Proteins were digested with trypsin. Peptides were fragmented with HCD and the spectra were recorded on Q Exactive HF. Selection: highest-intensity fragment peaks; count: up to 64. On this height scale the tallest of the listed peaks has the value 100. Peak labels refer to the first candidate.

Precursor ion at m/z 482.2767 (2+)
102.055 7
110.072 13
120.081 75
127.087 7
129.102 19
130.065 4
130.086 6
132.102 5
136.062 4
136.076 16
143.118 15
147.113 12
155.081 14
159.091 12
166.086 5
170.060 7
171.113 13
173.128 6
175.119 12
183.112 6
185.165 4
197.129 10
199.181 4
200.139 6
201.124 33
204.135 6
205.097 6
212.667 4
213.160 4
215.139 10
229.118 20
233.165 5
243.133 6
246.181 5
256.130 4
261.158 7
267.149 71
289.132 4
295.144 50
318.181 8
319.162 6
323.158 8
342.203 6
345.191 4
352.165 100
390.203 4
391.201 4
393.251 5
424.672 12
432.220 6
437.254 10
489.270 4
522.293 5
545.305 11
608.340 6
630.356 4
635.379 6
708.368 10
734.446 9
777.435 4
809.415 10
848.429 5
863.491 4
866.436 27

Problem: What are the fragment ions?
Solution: y1 (147.113), y2 (261.158), y5 (608.340), b2 (243.133), y1-H2O (129.102), y1-NH3 (130.086), y3-NH3 (391.201), a1 (102.055), a2 (215.139), immonium F (120.081)

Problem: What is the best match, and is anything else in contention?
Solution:
1) EILSLFNK | high